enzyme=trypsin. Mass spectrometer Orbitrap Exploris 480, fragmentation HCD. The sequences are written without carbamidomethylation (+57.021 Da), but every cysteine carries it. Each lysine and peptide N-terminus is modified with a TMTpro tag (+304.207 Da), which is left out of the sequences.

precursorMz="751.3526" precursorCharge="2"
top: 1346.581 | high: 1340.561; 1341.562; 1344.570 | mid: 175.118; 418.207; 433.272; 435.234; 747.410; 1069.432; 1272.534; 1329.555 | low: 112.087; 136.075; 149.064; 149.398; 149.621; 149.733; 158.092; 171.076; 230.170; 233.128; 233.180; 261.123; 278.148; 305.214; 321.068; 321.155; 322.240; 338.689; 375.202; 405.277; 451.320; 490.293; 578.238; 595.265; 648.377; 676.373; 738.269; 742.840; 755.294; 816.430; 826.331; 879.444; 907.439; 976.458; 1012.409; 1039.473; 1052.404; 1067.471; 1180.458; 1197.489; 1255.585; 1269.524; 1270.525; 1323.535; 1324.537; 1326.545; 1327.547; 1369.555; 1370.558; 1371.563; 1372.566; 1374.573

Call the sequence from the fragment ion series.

Precursor neutral mass is 1500.691 Da (m/z 751.3526, charge state 2+).

Starting from water plus a proton (19.018), the y series reads from the C-terminus:
y1 175.118: +156.100 = R
y3 435.234: +260.116 = maybe L/I + M(+15.99), or P + Y; order not shown
y4 595.265: +160.031 = C(+57.02)
y5 755.294: +160.029 = C(+57.02)
y6 826.331: +71.037 = A
y7 1012.409: +186.078 = W
y8 1069.432: +57.023 = G
Taking the last y ion from MH+ leaves 432.27 = Q with the terminal +304.21

In the b series, reading runs from the N-terminus and begins at a proton (1.007):
b1 433.272: +432.265 = Q with the terminal +304.21
b2 490.293: +57.021 = G
b3 676.373: +186.080 = W
b4 747.410: +71.037 = A
b5 907.439: +160.029 = C(+57.02)
b6 1067.471: +160.032 = C(+57.02)
What remains between the final b ion and the whole peptide (MH+, less water)? 416.22 = unidentified residues

Combined: QGWACC[260.116]R. These steps give only the mass of each gap.

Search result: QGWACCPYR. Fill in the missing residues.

Gap 260.116 -> PY (260.116)
Peptide mass: 1500.693 Da (calculated).

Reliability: firm
Fragment ions: 1069.43 = y8; 418.21 = y3-NH3; 175.12 = y1; 747.41 = b4; 433.27 = b1; 435.23 = y3; 676.37 = b3; 826.33 = y6; 907.44 = b5; 490.29 = b2; 305.21 = cleaved tag; 1067.47 = b6; 1039.47 = a6; 648.38 = a3; 405.28 = a1; 1012.41 = y7; 578.24 = y4-NH3; 755.29 = y5; 321.16 = y2-NH3; 595.27 = y4; 158.09 = y1-NH3; 879.44 = a5; 742.84 = precursor-NH3++; 738.27 = y5-NH3; 136.08 = Imm-Y; 1052.40 = y8-NH3; 112.09 = Imm-R-NH3